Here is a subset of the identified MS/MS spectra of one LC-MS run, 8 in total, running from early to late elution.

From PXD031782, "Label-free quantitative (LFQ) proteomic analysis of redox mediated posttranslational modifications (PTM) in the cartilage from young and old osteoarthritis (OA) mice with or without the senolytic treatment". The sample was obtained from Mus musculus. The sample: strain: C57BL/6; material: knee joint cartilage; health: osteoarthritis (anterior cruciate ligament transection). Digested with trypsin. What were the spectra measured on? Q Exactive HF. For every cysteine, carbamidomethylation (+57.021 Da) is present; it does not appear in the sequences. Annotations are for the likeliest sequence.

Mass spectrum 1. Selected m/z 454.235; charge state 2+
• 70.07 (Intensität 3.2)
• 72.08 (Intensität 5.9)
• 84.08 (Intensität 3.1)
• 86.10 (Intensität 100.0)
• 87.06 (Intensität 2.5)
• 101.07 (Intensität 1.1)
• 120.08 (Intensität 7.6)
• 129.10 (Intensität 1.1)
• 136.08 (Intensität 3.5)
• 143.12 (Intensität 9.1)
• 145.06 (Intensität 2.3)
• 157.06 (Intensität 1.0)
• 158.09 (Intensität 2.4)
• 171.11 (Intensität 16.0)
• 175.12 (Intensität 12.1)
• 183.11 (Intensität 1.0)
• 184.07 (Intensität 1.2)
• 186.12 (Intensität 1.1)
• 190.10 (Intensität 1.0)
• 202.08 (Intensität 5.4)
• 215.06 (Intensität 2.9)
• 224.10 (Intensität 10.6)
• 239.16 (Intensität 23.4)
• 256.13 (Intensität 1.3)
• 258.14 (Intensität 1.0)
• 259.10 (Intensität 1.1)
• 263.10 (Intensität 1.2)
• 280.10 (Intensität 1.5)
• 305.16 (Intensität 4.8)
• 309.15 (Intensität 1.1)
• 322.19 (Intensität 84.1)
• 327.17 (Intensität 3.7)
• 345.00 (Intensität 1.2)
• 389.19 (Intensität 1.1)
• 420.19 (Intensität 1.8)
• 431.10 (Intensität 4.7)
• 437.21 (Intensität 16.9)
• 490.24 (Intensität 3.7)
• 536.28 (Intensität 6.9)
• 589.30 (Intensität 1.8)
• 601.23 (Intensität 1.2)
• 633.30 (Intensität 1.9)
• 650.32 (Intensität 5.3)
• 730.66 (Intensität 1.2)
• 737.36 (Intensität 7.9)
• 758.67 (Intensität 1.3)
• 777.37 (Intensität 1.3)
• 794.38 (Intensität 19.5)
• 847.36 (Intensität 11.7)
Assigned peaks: 72.08 (immonium V), 86.10 (immonium L/I), 87.06 (immonium N), 120.08 (immonium F), 143.12 (a2), 145.06 (int. GS), 158.09 (y1-NH3), 171.11 (b2), 175.12 (y1), 184.07 (int. SN-H2O), 202.08 (int. SN), 258.14 (b3), 259.10 (int. GSN), 263.10 (int. DF), 305.16 (y2-NH3), 322.19 (y2), 420.19 (y3-NH3), 437.21 (y3), 536.28 (y4), 633.30 (y5-NH3), 650.32 (y5), 737.36 (y6), 794.38 (y7)
Candidate peptides:
#1 LGSNVDFR, probability 99%
Molecular formula: C39H62N12O13
Backbone bonds with an ion: 7 of 7
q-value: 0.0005
Order taken from the database: none

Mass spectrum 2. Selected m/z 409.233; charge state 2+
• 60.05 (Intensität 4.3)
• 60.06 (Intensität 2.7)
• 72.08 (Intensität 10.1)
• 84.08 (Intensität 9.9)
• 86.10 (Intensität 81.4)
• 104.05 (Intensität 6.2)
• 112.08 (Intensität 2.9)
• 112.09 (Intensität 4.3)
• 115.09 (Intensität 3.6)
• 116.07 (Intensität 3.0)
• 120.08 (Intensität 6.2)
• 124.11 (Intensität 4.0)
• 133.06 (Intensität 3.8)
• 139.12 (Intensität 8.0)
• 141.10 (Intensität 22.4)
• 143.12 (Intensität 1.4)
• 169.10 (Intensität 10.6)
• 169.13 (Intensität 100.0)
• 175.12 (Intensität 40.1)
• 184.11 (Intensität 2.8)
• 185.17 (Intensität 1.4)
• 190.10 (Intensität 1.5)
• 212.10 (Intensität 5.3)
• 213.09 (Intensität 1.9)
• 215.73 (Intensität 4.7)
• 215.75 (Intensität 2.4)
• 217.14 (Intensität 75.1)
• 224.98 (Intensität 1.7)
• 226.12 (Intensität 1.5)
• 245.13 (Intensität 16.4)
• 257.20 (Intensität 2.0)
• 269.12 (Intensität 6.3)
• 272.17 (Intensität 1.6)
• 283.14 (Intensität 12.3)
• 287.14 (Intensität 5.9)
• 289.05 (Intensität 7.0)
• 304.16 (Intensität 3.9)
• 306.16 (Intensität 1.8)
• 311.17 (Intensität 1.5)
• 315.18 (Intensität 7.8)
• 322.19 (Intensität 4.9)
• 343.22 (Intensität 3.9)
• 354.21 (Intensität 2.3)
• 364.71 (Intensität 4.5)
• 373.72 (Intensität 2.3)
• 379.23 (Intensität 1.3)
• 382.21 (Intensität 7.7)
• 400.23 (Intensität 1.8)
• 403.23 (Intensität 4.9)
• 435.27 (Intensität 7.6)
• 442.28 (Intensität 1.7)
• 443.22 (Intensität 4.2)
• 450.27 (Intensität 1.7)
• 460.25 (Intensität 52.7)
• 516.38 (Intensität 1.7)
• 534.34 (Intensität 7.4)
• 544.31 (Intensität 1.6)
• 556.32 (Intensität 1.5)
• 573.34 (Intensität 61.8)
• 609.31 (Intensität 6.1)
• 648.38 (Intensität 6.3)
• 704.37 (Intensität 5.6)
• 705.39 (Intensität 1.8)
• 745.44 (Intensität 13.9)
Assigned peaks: 72.08 (immonium V), 86.10 (immonium L/I), 104.05 (immonium M), 112.09 (immonium R-NH3), 175.12 (y1), 217.14 (a2), 245.13 (b2), 287.14 (y2-NH3), 304.16 (y2), 400.23 (precursor-H2O²⁺), 403.23 (y3), 443.22 (y4-NH3), 460.25 (y4), 573.34 (y5), 704.37 (y6)
Candidate peptides:
#1 LMIGVER, probability 99%
Molecular formula: C35H64N10O10S
Backbone bonds with an ion: 6 of 6
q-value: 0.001
Order taken from the database: none

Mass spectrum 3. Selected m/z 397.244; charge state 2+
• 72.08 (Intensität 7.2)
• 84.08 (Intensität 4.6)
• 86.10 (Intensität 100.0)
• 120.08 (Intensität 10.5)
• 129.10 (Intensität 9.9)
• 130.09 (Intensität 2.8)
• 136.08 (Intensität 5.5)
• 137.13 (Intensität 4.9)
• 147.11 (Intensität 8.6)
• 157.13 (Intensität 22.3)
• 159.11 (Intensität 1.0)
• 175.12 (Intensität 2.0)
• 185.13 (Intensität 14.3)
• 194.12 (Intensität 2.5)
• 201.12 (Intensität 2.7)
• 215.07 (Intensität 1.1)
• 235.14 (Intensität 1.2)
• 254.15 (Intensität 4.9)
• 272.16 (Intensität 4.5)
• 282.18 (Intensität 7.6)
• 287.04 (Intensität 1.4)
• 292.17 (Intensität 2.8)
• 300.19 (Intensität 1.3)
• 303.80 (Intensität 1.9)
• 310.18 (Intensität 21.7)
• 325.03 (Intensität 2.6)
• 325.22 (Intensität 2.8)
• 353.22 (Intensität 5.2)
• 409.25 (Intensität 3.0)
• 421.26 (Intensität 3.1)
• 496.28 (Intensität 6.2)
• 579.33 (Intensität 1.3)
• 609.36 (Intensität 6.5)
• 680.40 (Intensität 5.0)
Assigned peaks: 72.08 (immonium V), 84.08 (immonium K-NH3), 86.10 (immonium L/I), 129.10 (y1-H2O), 130.09 (y1-NH3), 136.08 (immonium Y), 147.11 (y1), 157.13 (a2), 185.13 (b2), 201.12 (int. LS), 254.15 (int. ALS-H2O), 272.16 (int. ALS), 282.18 (int. LSV-H2O), 292.17 (y2-H2O), 300.19 (int. LSV), 310.18 (y2), 409.25 (y3), 496.28 (y4), 609.36 (y5), 680.40 (y6)
Candidate peptides:
#1 IALSVYK, probability 99%
Molecular formula: C38H64N8O10
Backbone bonds with an ion: 6 of 6
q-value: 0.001
Order taken from the database: none

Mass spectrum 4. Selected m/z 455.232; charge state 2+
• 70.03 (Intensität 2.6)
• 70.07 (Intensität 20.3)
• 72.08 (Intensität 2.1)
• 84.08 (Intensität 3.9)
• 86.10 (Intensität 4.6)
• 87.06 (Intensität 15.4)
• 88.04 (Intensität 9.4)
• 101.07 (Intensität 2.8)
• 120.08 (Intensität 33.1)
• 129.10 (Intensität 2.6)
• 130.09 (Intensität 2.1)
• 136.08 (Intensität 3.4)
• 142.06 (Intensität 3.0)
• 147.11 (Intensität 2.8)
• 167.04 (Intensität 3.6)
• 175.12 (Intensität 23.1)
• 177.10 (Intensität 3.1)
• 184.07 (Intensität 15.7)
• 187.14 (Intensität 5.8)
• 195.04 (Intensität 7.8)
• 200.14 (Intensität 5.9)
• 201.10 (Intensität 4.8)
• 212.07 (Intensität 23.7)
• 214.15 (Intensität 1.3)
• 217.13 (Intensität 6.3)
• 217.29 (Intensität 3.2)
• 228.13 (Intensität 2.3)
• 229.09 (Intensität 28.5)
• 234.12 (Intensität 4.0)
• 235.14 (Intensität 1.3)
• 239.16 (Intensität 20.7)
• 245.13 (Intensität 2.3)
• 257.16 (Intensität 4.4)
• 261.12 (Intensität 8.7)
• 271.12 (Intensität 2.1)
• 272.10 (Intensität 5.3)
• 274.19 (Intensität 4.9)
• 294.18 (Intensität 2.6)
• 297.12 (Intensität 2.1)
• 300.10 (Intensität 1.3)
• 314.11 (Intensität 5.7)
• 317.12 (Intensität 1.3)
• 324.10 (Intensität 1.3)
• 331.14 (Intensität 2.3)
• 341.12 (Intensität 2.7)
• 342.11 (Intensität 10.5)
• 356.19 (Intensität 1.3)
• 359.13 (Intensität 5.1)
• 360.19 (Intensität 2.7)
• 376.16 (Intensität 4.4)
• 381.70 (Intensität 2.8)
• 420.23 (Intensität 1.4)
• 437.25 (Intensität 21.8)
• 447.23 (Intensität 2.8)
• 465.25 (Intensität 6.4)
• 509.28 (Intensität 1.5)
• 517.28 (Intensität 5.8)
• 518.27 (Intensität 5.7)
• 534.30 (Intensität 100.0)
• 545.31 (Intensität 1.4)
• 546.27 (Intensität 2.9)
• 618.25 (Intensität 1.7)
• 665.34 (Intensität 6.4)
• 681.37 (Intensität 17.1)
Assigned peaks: 70.07 (immonium P), 72.08 (immonium V), 87.06 (a1), 120.08 (immonium F), 136.08 (immonium Y), 175.12 (y1), 201.10 (a2), 212.07 (b2-NH3), 217.13 (int. FP-CO), 229.09 (b2), 245.13 (int. FP), 257.16 (y2-NH3), 261.12 (int. PY), 274.19 (y2), 359.13 (b3-NH3), 360.19 (int. PYV), 376.16 (b3), 420.23 (y3-NH3), 437.25 (y3), 517.28 (y4-NH3), 534.30 (y4), 681.37 (y5)
Candidate peptides:
#1 NNFPYVR, probability 99%
Molecular formula: C42H60N12O11
Backbone bonds with an ion: 5 of 6
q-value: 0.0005
Order taken from the database: none

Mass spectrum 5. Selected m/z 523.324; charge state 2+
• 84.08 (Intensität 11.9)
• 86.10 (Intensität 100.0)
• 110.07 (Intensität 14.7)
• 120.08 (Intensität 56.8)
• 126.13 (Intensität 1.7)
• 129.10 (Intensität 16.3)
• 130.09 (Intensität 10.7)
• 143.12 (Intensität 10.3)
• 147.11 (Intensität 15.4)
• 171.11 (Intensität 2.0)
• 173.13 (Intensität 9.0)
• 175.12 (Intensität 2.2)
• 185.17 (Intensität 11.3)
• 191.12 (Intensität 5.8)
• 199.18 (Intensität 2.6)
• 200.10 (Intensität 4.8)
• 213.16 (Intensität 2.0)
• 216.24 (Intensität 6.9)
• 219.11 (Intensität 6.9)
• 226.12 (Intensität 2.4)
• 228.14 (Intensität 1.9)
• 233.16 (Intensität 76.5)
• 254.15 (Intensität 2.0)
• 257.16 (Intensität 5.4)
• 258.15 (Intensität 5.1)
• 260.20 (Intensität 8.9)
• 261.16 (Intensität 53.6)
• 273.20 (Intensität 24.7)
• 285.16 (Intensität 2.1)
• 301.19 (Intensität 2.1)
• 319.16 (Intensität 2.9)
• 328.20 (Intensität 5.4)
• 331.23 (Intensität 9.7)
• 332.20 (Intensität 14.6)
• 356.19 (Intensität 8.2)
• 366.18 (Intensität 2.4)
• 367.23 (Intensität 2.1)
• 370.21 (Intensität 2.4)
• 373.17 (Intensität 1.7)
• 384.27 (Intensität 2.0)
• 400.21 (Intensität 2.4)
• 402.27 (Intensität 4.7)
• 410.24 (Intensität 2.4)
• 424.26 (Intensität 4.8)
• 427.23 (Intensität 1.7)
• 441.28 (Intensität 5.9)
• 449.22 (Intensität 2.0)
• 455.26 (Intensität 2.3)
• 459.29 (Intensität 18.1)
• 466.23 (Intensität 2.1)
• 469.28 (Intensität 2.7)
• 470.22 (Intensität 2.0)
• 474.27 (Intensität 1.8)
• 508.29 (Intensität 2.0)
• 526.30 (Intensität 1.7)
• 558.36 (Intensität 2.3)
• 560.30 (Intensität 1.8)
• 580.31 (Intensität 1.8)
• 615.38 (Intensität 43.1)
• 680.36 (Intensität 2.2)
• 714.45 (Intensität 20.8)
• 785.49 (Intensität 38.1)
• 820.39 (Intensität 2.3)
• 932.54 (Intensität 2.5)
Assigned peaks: 84.08 (immonium K-NH3), 86.10 (immonium L/I), 120.08 (immonium F), 129.10 (y1-H2O), 130.09 (y1-NH3), 143.12 (int. AV-CO), 147.11 (y1), 171.11 (int. AV), 191.12 (int. FA-CO), 200.10 (int. GAA), 219.11 (int. FA), 228.14 (int. AVG), 233.16 (a2), 260.20 (y2), 261.16 (b2), 285.16 (int. GVGA), 331.23 (y3), 332.20 (b3), 402.27 (y4), 459.29 (y5), 558.36 (y6), 615.38 (y7), 714.45 (y8), 785.49 (y9), 932.54 (y10)
Candidate peptides:
#1 IFAVGVGAALK, probability 99%
Molecular formula: C50H84N12O12
Backbone bonds with an ion: 10 of 10
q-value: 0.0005
Order taken from the database: none

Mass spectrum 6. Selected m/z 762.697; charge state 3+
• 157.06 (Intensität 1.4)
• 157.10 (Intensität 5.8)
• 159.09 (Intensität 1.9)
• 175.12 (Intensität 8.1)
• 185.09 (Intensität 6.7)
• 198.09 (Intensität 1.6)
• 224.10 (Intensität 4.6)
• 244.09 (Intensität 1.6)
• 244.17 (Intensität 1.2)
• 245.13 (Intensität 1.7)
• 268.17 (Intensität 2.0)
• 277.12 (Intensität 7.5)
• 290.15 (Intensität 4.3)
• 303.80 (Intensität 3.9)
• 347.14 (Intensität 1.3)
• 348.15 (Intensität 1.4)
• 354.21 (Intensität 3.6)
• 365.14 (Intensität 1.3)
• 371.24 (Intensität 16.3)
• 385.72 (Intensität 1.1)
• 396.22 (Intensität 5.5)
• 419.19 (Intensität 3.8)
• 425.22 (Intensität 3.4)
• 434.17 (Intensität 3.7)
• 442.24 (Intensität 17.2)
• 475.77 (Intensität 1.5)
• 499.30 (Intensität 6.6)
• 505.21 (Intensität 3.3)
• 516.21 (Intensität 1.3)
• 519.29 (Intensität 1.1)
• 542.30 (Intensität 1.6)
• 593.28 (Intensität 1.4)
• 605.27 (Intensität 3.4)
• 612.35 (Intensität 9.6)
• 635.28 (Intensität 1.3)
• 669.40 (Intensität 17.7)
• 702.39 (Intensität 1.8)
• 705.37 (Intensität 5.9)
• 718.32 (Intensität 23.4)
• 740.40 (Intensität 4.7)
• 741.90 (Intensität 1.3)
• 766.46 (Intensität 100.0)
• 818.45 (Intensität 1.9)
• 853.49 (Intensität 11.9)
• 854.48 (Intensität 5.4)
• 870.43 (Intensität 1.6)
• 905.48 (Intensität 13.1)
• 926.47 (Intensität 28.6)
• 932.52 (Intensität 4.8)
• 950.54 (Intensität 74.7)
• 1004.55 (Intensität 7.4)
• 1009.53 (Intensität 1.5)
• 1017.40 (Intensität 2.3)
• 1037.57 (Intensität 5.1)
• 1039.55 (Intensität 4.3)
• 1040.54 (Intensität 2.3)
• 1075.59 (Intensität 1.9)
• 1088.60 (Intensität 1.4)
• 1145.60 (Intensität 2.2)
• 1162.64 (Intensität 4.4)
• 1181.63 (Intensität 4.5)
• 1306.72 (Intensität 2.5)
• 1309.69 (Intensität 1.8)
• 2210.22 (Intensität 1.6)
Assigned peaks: 157.10 (int. SP-CO), 159.09 (immonium W), 175.12 (y1), 185.09 (int. SP), 244.09 (int. NE), 268.17 (int. PGL), 277.12 (int. FE), 290.15 (b3), 348.15 (int. AFE), 354.21 (y3-NH3), 371.24 (y3), 396.22 (int. PGLQ), 419.19 (b4), 475.77 (y9²⁺), 499.30 (y4), 519.29 (y10²⁺), 605.27 (b5), 669.40 (y6), 766.46 (y7), 853.49 (y8), 950.54 (y9), 1017.40 (b9-NH3), 1037.57 (y10), 1181.63 (y12), 1309.69 (y14)
Candidate peptides:
#1 AAFEWNEEGAGSSPSPGLQPVR, probability 99%
Molecular formula: C100H148N28O34
Backbone bonds with an ion: 13 of 21
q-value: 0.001
Order taken from the database: A1-F3, N6-E8, G9-A10, G11-S12, G17-L18, P20-V21

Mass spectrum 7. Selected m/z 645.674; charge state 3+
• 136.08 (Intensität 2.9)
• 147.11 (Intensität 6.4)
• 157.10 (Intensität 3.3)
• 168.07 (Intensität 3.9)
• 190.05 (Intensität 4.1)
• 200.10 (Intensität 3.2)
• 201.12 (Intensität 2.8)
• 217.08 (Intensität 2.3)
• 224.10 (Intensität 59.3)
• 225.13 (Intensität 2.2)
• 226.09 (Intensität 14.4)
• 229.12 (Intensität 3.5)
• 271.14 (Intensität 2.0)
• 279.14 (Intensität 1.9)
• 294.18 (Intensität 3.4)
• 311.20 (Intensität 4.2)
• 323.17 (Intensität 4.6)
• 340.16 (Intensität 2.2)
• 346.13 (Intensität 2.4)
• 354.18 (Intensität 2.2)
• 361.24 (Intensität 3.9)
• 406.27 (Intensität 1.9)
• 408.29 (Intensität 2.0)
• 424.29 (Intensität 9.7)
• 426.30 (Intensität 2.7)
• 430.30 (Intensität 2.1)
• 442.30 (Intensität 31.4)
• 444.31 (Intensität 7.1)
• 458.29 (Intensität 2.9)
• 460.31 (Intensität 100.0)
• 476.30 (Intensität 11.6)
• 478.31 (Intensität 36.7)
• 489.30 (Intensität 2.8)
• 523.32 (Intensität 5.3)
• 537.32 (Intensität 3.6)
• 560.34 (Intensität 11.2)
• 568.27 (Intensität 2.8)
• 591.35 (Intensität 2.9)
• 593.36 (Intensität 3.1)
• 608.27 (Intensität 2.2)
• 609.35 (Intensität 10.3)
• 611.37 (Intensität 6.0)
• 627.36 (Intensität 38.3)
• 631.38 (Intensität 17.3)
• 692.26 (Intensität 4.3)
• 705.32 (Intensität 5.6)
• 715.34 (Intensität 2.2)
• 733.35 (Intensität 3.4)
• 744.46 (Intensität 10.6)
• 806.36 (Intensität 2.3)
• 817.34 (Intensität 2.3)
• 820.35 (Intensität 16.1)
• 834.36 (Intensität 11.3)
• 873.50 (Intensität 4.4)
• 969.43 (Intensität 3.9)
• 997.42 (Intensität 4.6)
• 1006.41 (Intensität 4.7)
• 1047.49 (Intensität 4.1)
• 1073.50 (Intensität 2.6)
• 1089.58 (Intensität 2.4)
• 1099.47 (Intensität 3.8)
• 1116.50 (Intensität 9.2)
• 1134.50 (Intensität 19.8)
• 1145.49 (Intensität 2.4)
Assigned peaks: 147.11 (y1), 201.12 (a2), 229.12 (b2), 361.24 (y3), 489.30 (y4), 560.34 (y5), 568.27 (b6-H2O), 631.38 (y6), 715.34 (b7-H2O), 733.35 (b7), 744.46 (y7), 873.50 (y8), 1089.58 (y10)
Candidate peptides:
#1 LDAQASFLSEELAAQTIK, probability 90%
Molecular formula: C85H139N21O30
Backbone bonds with an ion: 10 of 17
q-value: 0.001
Order taken from the database: L1-D2, A3-F7, S9-E10, T16-I17

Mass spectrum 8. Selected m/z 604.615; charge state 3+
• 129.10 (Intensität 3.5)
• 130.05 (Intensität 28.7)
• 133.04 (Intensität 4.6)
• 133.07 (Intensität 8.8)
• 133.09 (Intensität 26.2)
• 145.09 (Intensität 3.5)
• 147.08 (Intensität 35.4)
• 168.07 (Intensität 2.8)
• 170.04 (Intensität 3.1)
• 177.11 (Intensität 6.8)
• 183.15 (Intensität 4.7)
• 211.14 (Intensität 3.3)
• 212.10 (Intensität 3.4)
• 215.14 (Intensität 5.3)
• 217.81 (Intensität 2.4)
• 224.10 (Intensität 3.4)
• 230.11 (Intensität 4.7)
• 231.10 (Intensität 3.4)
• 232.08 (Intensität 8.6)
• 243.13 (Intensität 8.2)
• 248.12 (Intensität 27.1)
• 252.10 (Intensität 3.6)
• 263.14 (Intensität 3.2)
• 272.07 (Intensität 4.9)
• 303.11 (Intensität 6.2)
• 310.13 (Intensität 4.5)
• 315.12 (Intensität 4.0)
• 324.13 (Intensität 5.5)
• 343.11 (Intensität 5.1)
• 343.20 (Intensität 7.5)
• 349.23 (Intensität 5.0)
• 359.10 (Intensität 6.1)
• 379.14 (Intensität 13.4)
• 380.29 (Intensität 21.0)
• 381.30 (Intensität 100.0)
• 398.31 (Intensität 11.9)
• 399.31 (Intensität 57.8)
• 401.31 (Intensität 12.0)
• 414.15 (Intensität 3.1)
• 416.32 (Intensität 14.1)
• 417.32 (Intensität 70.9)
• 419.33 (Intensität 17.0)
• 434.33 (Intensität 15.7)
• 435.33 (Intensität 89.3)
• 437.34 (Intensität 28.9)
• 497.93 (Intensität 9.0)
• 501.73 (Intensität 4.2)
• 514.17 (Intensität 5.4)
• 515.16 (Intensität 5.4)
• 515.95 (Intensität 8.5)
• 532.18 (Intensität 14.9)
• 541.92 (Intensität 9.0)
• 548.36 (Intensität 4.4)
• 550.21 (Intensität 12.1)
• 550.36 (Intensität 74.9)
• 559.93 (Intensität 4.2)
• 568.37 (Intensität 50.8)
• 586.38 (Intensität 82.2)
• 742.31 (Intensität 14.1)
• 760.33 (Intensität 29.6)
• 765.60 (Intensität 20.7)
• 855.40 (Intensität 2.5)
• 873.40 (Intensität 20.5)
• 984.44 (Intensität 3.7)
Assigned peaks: 130.05 (y1-NH3), 133.04 (immonium C(cam)), 147.08 (y1), 230.11 (y2-H2O), 231.10 (y2-NH3), 248.12 (y2), 272.07 (b2-NH3), 343.20 (y3-H2O), 359.10 (b3-NH3), 532.18 (b5-H2O), 742.31 (b7-H2O), 760.33 (b7), 855.40 (b8-H2O), 873.40 (b8), 984.44 (b9-H2O)
Candidate peptides:
#1 QCSSSPLLEACAFLTQ, probability 90%
Molecular formula: C76H122N20O27S2
Backbone bonds with an ion: 4 of 15
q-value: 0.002
Order taken from the database: Q1-L7, E9-L14